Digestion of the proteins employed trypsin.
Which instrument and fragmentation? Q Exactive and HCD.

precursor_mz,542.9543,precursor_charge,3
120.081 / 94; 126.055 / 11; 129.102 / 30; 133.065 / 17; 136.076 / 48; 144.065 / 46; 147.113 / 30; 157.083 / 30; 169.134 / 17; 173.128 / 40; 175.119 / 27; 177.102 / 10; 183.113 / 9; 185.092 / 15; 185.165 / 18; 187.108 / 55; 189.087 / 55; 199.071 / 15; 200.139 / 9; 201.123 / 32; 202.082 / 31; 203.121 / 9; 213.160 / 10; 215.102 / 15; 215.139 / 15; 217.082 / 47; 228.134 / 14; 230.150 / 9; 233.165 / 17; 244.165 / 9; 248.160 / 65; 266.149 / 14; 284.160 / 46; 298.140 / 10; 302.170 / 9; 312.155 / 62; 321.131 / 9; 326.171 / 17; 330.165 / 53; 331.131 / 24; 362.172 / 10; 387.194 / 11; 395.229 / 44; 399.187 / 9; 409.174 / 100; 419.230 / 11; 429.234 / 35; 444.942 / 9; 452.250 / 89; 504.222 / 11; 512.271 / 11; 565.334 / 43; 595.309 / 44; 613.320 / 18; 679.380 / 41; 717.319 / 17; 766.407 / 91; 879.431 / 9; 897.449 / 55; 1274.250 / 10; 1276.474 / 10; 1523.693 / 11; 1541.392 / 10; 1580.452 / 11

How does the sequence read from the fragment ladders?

For the precursor at m/z 542.9543 in charge state 3+, the neutral mass is 1625.841 Da.

Here is the y series, read from the C-terminus and starting from water plus a proton (19.018):
y1 147.113: +128.095 = K
y2 248.160: +101.047 = T
y3 395.229: +147.069 = F
y4 452.250: +57.021 = G
y5 565.334: +113.084 = L/I
y6 679.380: +114.046 = N
y7 766.407: +87.027 = S
y8 897.449: +131.042 = M
Last y ion to MH+: 729.40 = a gap (residues unknown)

b ladder (N-terminus first), start = proton (1.007):
b2 217.082: +216.075 = tentatively D + T, or E + S, order unknown
b3 330.165: +113.083 = L/I
b4 429.234: +99.069 = V

Between the cleavages of b 429.234 and y 897.449, by the precursor mass: 301.17 = a gap (residues unknown)

Putting the steps together: <216.075>LV<301.17>MSNLGFTK. This is not a full sequence. L = Leu or Ile.

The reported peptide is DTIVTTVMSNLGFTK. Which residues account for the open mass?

DT weighs 216.075, for the gap of 216.075.
TTV weighs 301.164, for the gap of 301.17.
The peptide's calculated mass is 1625.833 Da.

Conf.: 0.99
Assigned peaks: 147.113 y1, 248.160 y2, 395.229 y3, 452.250 y4, 565.334 y5, 679.380 y6, 766.407 y7, 897.449 y8, 217.082 b2, 330.165 b3, 429.234 b4, 129.102 y1-H2O, 230.150 y2-H2O, 879.431 y8-H2O, 199.071 b2-H2O, 312.155 b3-H2O, 512.271 b5-H2O, 613.320 b6-H2O, 189.087 a2, 302.170 a3, 173.128 internal VT-CO, 183.113 internal VT-H2O, 185.165 internal IV-CO, 200.139 internal NL-CO, 201.123 internal VT, 202.082 internal SN, 213.160 internal IV, 215.139 internal TI, 228.134 internal NL, 419.230 internal LGFT, 120.081 imm(F)